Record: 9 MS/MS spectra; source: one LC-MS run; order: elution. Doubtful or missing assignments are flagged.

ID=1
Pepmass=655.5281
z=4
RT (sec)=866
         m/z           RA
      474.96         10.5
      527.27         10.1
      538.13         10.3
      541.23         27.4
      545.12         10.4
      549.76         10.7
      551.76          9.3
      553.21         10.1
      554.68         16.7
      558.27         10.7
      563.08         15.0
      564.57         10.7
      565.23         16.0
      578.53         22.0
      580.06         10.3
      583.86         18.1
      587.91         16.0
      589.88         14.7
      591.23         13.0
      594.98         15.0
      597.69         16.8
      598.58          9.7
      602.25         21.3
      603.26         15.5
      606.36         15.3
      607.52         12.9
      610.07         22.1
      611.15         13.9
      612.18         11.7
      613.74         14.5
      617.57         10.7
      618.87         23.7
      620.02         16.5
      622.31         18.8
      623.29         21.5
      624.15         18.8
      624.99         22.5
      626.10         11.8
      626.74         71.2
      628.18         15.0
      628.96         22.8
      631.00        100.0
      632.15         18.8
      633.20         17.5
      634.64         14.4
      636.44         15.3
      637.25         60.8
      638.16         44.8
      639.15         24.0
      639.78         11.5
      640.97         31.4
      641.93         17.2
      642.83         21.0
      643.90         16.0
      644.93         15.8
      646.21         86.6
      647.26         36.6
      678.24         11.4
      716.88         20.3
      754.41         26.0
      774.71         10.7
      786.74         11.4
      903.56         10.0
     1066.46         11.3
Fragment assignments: no ion series assigned
Assignment: unassigned
Observed mass: 2618.083 Da

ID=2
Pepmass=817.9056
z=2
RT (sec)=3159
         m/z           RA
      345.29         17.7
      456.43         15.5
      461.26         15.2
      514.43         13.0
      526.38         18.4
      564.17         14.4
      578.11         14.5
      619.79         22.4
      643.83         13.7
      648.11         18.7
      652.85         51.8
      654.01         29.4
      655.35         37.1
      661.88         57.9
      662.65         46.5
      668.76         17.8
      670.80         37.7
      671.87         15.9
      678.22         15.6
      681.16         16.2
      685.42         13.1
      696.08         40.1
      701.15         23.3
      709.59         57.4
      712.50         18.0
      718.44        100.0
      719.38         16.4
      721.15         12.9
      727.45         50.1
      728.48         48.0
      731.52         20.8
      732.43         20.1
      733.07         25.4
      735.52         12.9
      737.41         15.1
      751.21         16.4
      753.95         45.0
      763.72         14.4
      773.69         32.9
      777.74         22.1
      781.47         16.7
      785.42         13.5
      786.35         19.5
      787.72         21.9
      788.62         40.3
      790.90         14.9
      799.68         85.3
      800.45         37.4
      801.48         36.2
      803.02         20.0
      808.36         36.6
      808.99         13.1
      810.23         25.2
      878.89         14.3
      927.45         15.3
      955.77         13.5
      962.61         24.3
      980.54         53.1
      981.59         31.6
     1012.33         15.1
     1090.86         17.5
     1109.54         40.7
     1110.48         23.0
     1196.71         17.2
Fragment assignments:
* 526.38 = y5
* 655.35 = y6
* 980.54 = b9
* 1109.54 = b10
* 1196.71 = b11
* 670.80 = b13++
* 727.45 = b14++
* 461.26 = b4-NH3
* 962.61 = b9-H2O
* 808.99 = p-H2O++
* 981.59 = b9 isotope
* 1110.48 = b10 isotope
Assignment: VHIQSSQTVESSGLY, good, 90%
Monoisotopic mass: 1633.7948 Da
Protein match: Cell surface glycoprotein MUC18 (MCAM, P43121)
Observed mass: 1633.797 Da

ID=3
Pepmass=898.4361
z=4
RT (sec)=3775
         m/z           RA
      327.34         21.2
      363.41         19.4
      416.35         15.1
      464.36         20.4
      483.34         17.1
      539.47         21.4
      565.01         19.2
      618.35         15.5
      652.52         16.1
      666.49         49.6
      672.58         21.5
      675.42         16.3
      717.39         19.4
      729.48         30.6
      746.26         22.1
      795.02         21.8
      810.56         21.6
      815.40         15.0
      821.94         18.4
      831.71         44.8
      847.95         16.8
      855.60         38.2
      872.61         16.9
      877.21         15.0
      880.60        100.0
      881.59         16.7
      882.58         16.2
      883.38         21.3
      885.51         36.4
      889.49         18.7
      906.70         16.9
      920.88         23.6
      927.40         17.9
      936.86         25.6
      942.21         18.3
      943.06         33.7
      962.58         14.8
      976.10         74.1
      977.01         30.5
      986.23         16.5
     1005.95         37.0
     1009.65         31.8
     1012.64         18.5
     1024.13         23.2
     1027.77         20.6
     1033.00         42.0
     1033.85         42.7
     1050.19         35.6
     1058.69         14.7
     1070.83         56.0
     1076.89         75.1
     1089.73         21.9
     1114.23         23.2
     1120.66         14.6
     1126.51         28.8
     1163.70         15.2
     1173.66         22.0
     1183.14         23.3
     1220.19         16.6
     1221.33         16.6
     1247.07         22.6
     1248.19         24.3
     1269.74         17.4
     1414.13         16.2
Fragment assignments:
* 363.41 = y3
* 464.36 = y4
* 666.49 = y6
* 880.60 = y8
* 1027.77 = y9
* 855.60 = b8
* 1126.51 = b11
* 877.21 = b16++
* 618.35 = b17+++
* 976.10 = b18++
* 1033.00 = b19++
* 1089.73 = b21++
* 1247.07 = b24++
* 831.71 = b24+++
* 1076.89 = b31+++
* 1009.65 = b29+++ or y9-H2O
* 881.59 = y8 isotope
Assignment: TERPVNSAALSPNYDHVVLGGGQEAM(ox)DVTTTSTR selected as M+1, tentative, 60% / TERPVNSAALSPN(deam)YDHVVLGGGQEAM(ox)DVTTTSTR, speculative, 20%
Observed mass: 3589.715 Da (M+1 peak)

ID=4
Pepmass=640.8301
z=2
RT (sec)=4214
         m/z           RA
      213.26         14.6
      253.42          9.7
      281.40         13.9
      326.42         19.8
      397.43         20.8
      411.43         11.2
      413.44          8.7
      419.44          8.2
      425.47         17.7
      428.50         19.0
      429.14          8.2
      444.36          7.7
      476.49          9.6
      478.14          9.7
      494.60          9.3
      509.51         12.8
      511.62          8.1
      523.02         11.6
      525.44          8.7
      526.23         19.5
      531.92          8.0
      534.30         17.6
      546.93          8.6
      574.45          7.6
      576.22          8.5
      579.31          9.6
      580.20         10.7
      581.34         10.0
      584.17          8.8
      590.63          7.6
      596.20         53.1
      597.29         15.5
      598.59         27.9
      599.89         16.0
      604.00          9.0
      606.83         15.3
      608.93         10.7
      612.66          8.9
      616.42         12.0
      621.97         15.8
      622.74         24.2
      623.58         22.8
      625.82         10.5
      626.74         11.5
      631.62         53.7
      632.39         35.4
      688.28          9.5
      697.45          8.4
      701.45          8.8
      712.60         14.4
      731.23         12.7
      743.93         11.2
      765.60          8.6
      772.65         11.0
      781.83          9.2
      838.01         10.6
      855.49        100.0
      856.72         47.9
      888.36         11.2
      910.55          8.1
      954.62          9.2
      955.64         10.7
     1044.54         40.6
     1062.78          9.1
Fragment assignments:
* 701.45 = y6
* 213.26 = b2
* 509.51 = b5
* 580.20 = b6
* 1044.54 = b10
* 631.62 = p-H2O++
Assignment: VLPAQATEYAFA, tentative, 60%
Observed mass: 1279.646 Da

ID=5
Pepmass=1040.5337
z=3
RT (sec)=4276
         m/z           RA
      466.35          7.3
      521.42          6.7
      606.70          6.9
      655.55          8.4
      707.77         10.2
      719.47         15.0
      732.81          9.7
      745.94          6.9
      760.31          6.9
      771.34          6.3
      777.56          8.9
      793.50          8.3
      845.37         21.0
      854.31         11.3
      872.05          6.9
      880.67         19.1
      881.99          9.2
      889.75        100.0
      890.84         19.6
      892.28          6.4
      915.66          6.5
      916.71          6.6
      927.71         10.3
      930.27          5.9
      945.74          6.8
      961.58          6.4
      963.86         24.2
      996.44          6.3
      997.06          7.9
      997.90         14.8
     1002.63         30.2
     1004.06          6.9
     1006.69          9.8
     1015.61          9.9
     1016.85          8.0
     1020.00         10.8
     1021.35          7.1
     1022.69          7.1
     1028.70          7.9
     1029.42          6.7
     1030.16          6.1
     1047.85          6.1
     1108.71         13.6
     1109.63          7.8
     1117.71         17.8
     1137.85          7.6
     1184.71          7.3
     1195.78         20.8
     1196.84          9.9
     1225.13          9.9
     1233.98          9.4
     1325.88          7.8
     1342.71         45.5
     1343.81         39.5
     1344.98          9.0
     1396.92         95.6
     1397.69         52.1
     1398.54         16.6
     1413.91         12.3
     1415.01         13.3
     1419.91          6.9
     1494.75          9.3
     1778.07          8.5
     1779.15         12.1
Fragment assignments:
* 777.56 = y7
* 1117.71 = y11
* 1342.71 = y13
* 1413.91 = y14
* 707.77 = y14++
* 1006.69 = y20++
* 1184.71 = y24++
* 655.55 = b7
* 1108.71 = b12
* 1195.78 = b13
* 854.31 = b18++
* 1778.07 = b19
* 889.75 = b19++
* 1396.92 = b29++
* 1494.75 = b31++
* 997.90 = y20-H2O++
* 880.67 = b19-H2O++
* 1109.63 = b12 isotope
* 1196.84 = b13 isotope
* 1343.81 = y13 isotope
* 1415.01 = y14 isotope
Assignment: RVASGPSPGEGISPQSAQAPQAPGDNHVVPVL, good, 90%
Monoisotopic mass: 3118.5796 Da
Protein match: Major vault protein (MVP, Q14764)
Observed mass: 3118.579 Da

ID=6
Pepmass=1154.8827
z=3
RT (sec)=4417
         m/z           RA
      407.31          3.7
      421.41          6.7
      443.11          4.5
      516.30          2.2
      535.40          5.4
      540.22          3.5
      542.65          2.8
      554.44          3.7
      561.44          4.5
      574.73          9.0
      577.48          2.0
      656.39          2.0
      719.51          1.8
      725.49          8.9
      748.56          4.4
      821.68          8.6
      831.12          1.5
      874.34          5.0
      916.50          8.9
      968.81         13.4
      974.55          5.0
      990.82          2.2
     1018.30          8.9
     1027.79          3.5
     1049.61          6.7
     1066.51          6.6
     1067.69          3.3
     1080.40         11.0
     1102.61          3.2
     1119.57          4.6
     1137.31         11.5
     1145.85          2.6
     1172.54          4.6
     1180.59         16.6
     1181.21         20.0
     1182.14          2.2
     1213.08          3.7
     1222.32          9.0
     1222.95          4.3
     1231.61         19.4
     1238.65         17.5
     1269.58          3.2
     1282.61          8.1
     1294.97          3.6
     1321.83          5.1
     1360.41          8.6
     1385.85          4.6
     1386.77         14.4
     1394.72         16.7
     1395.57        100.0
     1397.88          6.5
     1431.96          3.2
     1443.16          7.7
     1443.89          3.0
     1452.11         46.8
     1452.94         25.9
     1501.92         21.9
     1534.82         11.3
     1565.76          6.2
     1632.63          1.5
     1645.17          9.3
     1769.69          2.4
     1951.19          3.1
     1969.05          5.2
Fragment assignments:
* 1049.61 = y9
* 725.49 = y13++
* 1018.30 = y19++
* 1180.59 = y22++
* 1394.72 = y26++
* 1452.11 = y27++
* 1565.76 = y29++
* 1102.61 = b10
* 1222.32 = y23-H2O++
* 1385.85 = y26-H2O++
* 443.11 = b4-H2O
* 656.39 = b6-H2O
Assignment: ETTEVNPETTPEVTNAALDEAVTIDNDKDTTK selected as M+1, speculative, 35% / ETTEVNPETTPEVTN(deam)AALDEAVTIDNDKDTTK, speculative, 25% / ETTEVNPETTPEVTNAALDEAVTIDN(deam)DKDTTK, speculative, 10%
Observed mass: 3461.626 Da (M+1 peak)

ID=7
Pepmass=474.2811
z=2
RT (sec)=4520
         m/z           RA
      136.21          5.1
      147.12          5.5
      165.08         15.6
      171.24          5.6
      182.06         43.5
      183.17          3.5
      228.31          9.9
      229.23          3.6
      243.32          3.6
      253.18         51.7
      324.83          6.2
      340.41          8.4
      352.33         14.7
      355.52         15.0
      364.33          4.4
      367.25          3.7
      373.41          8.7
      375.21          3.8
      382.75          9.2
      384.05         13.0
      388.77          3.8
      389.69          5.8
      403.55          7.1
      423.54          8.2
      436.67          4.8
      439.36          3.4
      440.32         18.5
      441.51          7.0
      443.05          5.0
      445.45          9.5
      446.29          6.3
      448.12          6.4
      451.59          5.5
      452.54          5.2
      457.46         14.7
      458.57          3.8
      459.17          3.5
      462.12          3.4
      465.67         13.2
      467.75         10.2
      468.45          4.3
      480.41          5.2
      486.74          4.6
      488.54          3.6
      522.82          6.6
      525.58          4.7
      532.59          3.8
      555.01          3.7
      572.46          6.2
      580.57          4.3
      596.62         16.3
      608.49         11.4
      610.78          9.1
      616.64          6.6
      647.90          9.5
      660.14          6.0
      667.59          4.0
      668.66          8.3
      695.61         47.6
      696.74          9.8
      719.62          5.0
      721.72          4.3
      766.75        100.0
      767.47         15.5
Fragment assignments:
* 182.06 = y1
* 253.18 = y2
* 352.33 = y3
* 423.54 = y4
* 480.41 = y5
* 608.49 = y7
* 340.41 = b3
* 468.45 = b5
* 525.58 = b6
* 596.62 = b7
* 695.61 = b8
* 766.75 = b9
* 465.67 = p-H2O++
* 136.21 = Y immonium
* 696.74 = b8 isotope
Assignment: LLLGAGAVAY, firm, 99%
Monoisotopic mass: 946.5488 Da
Protein match: Prohibitin-2 (PHB2, Q99623)
Observed mass: 946.548 Da

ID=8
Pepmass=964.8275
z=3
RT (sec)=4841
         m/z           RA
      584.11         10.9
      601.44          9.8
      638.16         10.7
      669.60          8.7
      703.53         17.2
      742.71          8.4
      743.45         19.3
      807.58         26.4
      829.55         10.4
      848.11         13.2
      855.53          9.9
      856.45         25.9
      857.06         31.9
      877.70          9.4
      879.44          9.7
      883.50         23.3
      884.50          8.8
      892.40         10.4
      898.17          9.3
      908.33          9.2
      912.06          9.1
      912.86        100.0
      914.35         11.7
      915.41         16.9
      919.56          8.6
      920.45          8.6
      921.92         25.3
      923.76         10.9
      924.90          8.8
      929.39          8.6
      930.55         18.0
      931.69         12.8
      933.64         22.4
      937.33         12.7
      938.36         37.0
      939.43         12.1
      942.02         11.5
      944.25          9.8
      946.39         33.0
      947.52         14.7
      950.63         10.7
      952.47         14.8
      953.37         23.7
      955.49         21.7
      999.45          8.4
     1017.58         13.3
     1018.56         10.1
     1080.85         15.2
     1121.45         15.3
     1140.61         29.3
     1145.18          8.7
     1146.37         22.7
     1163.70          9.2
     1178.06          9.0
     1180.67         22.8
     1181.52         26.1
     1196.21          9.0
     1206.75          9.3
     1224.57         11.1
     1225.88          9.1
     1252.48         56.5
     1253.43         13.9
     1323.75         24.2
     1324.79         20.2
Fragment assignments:
* 601.44 = y5
* 829.55 = y7
* 930.55 = y8
* 1180.67 = y10
* 1252.48 = y22++
* 743.45 = b13++
* 807.58 = b14++
* 857.06 = b15++
* 938.36 = b16++
* 999.45 = y9-H2O
* 929.39 = y16++ or b16-H2O++
* 1017.58 = y9 or b9-H2O
* 931.69 = y8 isotope
Assignment: FIKPLSN(deam)AYHELAQVYSTNNPSELR, tentative, 60% / FIKPLSNAYHELAQVYSTNNPSELR selected as M+1, speculative, 10%
Observed mass: 2891.461 Da

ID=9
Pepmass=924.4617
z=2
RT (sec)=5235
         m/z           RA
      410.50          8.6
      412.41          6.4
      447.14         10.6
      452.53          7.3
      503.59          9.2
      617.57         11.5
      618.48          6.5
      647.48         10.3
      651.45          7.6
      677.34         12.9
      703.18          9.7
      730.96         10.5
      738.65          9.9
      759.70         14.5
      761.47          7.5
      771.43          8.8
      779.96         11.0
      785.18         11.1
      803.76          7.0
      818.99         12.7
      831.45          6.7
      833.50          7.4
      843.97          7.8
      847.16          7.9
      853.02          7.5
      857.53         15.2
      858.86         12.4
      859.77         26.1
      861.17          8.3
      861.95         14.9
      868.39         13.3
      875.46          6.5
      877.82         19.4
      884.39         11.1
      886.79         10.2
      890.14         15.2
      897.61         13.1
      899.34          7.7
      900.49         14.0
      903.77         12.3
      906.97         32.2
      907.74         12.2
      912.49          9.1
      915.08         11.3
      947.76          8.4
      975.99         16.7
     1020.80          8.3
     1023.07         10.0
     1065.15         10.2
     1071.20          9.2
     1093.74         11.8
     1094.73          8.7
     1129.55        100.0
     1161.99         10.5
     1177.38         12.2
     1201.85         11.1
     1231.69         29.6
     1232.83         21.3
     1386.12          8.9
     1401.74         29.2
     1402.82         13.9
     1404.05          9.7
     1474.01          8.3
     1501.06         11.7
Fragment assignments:
* 647.48 = y6
* 761.47 = y7
* 1231.69 = y12
* 1401.74 = y14
* 1501.06 = y15
* 617.57 = b6
* 859.77 = b9
* 1201.85 = b12
* 857.53 = y8-NH3
* 1232.83 = y12 isotope
* 1402.82 = y14 isotope
Assignment: FSLVGIGGQDLNDGNQTL, fair, 65%
Observed mass: 1846.909 Da

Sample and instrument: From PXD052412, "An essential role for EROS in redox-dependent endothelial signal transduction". The specimen is from Homo sapiens. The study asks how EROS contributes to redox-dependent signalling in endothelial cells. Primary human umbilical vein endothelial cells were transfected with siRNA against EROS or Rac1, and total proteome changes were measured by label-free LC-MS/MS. Sample conditions: strain: HUVEC; material: cells. enzyme=trypsin. Spectra from LTQ Orbitrap Elite, fragmentation method CID. Fragments were measured at unit resolution, so match them within 0.5 m/z.